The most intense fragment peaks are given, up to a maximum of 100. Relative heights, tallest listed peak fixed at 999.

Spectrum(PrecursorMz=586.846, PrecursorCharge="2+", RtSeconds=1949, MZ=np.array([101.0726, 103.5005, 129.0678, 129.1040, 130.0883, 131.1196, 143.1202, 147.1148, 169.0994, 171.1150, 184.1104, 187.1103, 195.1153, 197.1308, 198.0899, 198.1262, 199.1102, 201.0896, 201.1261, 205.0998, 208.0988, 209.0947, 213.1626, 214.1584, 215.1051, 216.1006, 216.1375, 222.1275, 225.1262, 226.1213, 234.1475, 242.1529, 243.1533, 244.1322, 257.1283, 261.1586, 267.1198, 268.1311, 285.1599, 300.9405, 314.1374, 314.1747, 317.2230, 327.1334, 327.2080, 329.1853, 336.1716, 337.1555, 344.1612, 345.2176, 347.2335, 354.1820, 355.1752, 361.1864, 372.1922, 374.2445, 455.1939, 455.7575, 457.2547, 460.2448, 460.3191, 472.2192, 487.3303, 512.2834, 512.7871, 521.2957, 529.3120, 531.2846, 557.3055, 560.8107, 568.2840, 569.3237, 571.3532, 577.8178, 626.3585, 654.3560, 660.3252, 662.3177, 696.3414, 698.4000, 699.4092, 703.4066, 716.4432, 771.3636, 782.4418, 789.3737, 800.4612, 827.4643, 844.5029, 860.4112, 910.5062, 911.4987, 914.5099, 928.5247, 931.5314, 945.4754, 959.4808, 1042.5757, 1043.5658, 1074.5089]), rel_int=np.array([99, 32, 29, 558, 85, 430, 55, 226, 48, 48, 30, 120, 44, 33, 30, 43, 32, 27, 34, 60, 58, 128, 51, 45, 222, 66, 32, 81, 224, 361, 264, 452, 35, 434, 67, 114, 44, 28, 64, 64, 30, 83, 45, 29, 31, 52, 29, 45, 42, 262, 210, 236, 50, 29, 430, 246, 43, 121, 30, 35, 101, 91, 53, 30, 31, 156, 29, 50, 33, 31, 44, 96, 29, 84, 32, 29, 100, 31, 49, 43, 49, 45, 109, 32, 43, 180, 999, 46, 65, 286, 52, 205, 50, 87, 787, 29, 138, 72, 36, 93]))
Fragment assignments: 147.1148 (y_1), 234.1475 (y_2), 347.2335 (y_3), 460.3191 (y_4), 716.4432 (y_6), 844.5029 (y_7), 931.5314 (y_8), 242.1529 (b_2), 329.1853 (b_3), 129.1040 (y_1-H2O), 130.0883 (y_1-NH3), 216.1375 (y_2-H2O), 571.3532 (y_5-NH3), 699.4092 (y_6-NH3), 827.4643 (y_7-NH3), 914.5099 (y_8-NH3), 1042.5757 (y_9-NH3), 521.2957 (y_9-H2O^2+), 225.1262 (b_2-NH3), 568.2840 (b_5-NH3), 696.3414 (b_6-NH3), 214.1584 (a_2), 344.1612 (internal QSQ), 472.2192 (internal QSQQ), 101.0726 (imm. Q), 243.1533 (b_2 M+1)
Ranked matches:
* LQSQQQILSK (99%)
PTMs: none
Elemental formula: C50H89N15O17
Monoisotopic mass: 1171.6561 Da
Explained intensity: 34%
Neutral mass: 1171.677 Da
Order not shown by the fragments: L1-Q2
Another precursor seems to contribute: DKQPDTIGGLK (2+, m/z 586.33): 244.1322 (b_2), 317.2230 (y_3), 372.1922 (b_3), 374.2445 (y_4), 487.3303 (y_5), 703.4066 (y_7), 800.4612 (y_8), 928.5247 (y_9)

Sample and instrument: The proteins underwent trypsin digestion. Spectra were acquired by HCD fragmentation; the instrument was Q Exactive HF-X.